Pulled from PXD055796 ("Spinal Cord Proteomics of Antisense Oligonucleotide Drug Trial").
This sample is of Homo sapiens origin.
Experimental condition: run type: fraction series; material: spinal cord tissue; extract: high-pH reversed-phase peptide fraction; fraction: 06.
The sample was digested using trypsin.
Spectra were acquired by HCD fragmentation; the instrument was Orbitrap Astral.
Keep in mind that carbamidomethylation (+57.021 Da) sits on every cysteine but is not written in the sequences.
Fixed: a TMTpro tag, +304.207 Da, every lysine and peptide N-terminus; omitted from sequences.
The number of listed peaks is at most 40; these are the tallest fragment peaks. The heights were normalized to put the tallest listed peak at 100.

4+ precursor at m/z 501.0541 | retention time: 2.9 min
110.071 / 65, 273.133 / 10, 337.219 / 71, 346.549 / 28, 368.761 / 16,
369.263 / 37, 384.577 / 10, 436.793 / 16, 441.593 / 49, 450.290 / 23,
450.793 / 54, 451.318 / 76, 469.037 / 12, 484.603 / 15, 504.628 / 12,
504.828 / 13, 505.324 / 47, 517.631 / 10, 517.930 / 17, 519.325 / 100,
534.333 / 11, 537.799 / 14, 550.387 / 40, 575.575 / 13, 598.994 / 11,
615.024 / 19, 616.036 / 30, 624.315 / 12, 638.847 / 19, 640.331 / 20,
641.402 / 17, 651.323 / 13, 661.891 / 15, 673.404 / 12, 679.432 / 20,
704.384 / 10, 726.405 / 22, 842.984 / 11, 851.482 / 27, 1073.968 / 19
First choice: KYHIGDEVK 0.99
Mods: only the fixed ones; Chemical formula: C73[13C]21H152N16[15N]6O24; Monoisotopic mass: 2000.1876 Da; Share of listed intensity explained: 54%; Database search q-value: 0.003; Taxon: Homo sapiens; Measured neutral mass: 2000.187 Da
Fragment annotation:
* 110.071 = Imm-H
* 346.549 = b3(3+)
* 369.263 = b1(2+)
* 441.593 = b6(3+)
* 450.793 = b2(2+)
* 451.318 = y1
* 484.603 = b7(3+)
* 517.631 = b8(3+)
* 519.325 = b3(2+)
* 550.387 = y2
* 661.891 = b6(2+)
* 679.432 = y3
* 726.405 = b7(2+)
* 851.482 = y5